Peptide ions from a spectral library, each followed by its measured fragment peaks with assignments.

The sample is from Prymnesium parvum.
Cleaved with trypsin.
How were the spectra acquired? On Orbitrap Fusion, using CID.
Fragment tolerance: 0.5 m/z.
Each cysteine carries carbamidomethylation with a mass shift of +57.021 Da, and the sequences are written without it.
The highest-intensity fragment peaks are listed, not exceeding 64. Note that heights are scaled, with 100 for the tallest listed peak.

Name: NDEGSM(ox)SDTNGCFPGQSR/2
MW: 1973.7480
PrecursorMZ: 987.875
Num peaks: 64
527.3 4 y5-NH3
543.9 4
544.3 100 y5
544.8 8
545.3 16
691.3 25 y6
692.4 5 y6 13C
719.2 3 b7-H2O
737.2 4
808.8 8 y15²⁺
809.5 3
836.4 3
851.3 5 y7
852.3 11 b8
853.3 4 b8 13C
873.3 11 y16²⁺
908.3 15 y8
908.7 7
909.4 9
925.5 6
934.7 3
938.3 3
953.3 7 b9
955.9 8
956.2 3
956.7 4
959.4 14
960.0 4
970.4 14
978.9 15 parent-H2O²⁺
979.3 8
979.7 4
1022.5 14 y9
1023.4 4 y9 13C
1030.8 3
1055.5 3
1067.3 5 b10
1113.6 4
1114.5 3
1123.5 20 y10
1124.1 6
1167.1 5
1238.7 7 y11
1250.4 3
1267.3 9 b12-NH3
1284.5 8 b12
1325.5 10 y12
1326.5 4 y12 13C
1341.5 3
1379.3 3
1395.6 4
1396.5 6
1397.4 3
1413.2 4
1413.6 12 b13-H2O
1414.4 7 b13-H2O 13C
1414.7 6
1415.3 6
1431.4 19 b13
1431.8 9
1432.4 8
1472.7 4 y13
1696.4 3
1713.6 7 b16
Probability correct: 0.99

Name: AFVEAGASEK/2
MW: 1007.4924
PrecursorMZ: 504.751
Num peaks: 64
175.1 4
191.1 32 a2
201.1 3 b2-H2O
217.2 12
218.8 2
219.2 46 b2
226.1 4
229.2 5
242.2 9
245.1 45
260.2 23
261.2 4
272.2 4
273.0 3
273.3 5
276.1 5 y2
313.1 3
318.2 23 b3
330.1 3
358.2 27
363.2 12 y3
368.1 3
374.1 3
375.2 9
376.1 6
389.2 9
395.6 17 y8²⁺
396.1 2
407.2 4
417.2 2 y4-NH3
419.4 5
429.2 4 b4-H2O
433.8 100
434.4 5 y4
447.3 15 b4
462.2 3
463.4 3
469.1 4
469.4 2
472.6 3
486.3 51
487.2 14
487.9 2
490.2 4
491.2 32 y5
492.4 3 y5 13C
495.3 20
495.7 31 parent-H2O²⁺
496.3 3
498.2 5
518.3 15 b5
520.4 3
562.3 23 y6
575.3 4 b6
641.3 8
646.3 9 b7
691.3 63 y7
748.4 5
767.4 2
790.5 83 y8
791.2 3
792.3 2
794.3 3
862.4 3 b9
Probability correct: 0.99

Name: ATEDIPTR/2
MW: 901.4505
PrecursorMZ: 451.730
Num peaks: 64
173.1 6 b2
175.2 15 y1
183.1 3
186.2 4
187.1 3
201.1 4
211.1 4
217.2 4
225.1 4
242.2 10
249.1 15
262.2 16
276.3 5 y2
277.1 17
284.2 4 b3-H2O
288.2 6
329.2 3
338.2 7
340.1 3
359.2 3
373.3 17 y3
374.3 4 y3 13C
375.2 8
383.2 6
385.2 5
386.3 4
390.2 3
414.7 3
417.3 9 b4
425.2 3
429.3 3
433.6 3
434.2 24
434.7 4
435.2 3
440.2 3
442.8 92 parent-H2O²⁺
443.3 100
445.8 3
446.3 9
486.3 5 y4
498.3 3
503.3 6
511.3 7
512.2 3
517.4 3
518.3 5
530.3 9 b5
531.2 5
546.3 3
598.2 3
601.3 5 y5
624.4 7
627.4 33 b6
661.4 18
662.4 2
675.3 13
688.4 4
702.3 4
711.2 3
728.6 5
730.4 9 y6
731.4 4 y6 13C
756.3 6
Probability correct: 0.99

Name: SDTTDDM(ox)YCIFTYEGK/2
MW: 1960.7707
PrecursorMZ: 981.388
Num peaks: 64
333.2 35 y3
489.2 19
496.3 27 y4
520.2 13 b5
597.4 54 y5
602.3 16
710.3 16
744.4 100 y6
745.4 30 y6 13C
764.2 21 b7-H2O
779.6 11 y12²⁺
785.9 13
786.3 15
786.8 14
814.4 11
829.9 11 y13²⁺
852.5 11
855.5 11
857.4 48 y7
858.4 11 y7 13C
859.3 13
871.8 11
874.7 21
880.9 12
899.8 12
943.4 11
943.9 26
945.3 19 b8
949.4 15
950.0 17
960.8 11
963.4 43
967.4 11
970.8 17
972.5 79 parent-H2O²⁺
973.0 33
1003.5 38
1017.5 41 y8
1085.6 15
1177.1 11
1180.6 31 y9
1184.7 12
1213.8 11
1218.4 26 b10
1230.5 15
1242.6 12
1243.6 18
1253.7 15
1270.8 34
1306.4 12
1327.8 22 y10
1347.6 27 b11-H2O
1360.7 12
1365.5 17 b11
1366.5 15 b11 13C
1390.7 11
1442.7 33 y11
1443.5 20 y11 13C
1466.6 13 b12
1500.6 11
1557.7 26 y12
1558.6 11 y12 13C
1630.7 11
1759.6 18
Probability correct: 0.99